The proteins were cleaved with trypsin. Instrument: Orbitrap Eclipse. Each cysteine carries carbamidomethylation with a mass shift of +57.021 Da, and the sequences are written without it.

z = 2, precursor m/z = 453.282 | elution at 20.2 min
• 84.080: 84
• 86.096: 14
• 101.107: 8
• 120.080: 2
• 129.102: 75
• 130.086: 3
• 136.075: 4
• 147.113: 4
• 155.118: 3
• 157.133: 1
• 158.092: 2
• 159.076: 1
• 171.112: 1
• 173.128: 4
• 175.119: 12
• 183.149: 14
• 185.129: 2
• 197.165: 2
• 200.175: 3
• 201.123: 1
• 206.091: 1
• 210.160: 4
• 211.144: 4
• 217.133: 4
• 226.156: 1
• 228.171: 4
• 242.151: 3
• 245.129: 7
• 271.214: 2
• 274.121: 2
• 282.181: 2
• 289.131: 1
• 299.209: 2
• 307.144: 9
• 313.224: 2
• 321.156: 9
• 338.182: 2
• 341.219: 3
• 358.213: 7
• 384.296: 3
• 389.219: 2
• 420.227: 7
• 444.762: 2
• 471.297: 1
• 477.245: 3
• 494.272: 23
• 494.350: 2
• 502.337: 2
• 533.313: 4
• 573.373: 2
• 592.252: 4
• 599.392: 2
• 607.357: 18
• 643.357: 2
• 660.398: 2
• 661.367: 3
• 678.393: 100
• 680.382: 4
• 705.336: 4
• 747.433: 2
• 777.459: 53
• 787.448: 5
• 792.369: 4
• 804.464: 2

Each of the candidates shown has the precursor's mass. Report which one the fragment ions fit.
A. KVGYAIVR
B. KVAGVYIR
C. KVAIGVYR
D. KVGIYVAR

The answer is C.

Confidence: 99%
Fragment annotation: 84.080 = imm(K-NH3), 86.096 = imm(L/I), 101.107 = a1, 136.075 = imm(Y), 157.133 = internal AI-CO, 158.092 = y1-NH3, 171.112 = internal VA, 175.119 = y1, 185.129 = internal AI, 200.175 = a2, 210.160 = b2-H2O, 211.144 = b2-NH3, 226.156 = b5-H2O(2+), 228.171 = b2, 242.151 = internal AIG, 271.214 = a3, 282.181 = b3-NH3, 299.209 = b3, 321.156 = y2-NH3, 338.182 = y2, 341.219 = internal VAIG, 420.227 = y3-NH3, 477.245 = y4-NH3, 494.272 = y4, 607.357 = y5, 661.367 = y6-NH3, 678.393 = y6, 777.459 = y7